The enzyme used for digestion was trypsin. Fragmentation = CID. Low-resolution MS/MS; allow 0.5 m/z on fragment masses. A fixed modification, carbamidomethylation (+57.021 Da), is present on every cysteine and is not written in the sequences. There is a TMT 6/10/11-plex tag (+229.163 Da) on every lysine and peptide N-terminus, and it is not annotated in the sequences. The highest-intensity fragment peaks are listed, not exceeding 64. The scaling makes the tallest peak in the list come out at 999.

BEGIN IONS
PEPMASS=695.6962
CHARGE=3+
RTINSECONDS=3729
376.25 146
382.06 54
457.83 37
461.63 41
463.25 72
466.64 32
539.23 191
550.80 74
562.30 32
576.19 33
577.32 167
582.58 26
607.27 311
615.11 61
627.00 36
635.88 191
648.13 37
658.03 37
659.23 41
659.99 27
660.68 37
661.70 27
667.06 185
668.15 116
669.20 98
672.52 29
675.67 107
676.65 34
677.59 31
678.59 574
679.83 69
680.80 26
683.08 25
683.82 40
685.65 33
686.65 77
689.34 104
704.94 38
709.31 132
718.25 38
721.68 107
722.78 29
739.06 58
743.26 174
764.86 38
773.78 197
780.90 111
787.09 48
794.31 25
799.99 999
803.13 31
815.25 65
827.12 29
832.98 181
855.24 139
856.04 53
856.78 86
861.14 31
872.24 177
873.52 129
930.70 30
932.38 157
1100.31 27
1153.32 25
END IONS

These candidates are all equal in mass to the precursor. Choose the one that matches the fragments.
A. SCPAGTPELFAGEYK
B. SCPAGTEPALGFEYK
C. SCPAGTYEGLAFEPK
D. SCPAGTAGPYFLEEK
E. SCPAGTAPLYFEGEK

B
b and y ions matched: 4 for A, 10 for B, 2 for C, 3 for D and 3 for E.

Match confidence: 99%
Explained peaks:
y1 376.25
b7^2+ 466.64
y2 539.23
b9^2+ 550.80
y8^2+ 577.32
b10^2+ 607.27
b11^2+ 635.88
b12^2+ 709.31
b13^2+ 773.78
y4 815.25
b14^2+ or y5-NH3 855.24
y5 872.24
b7 932.38
b9 1100.31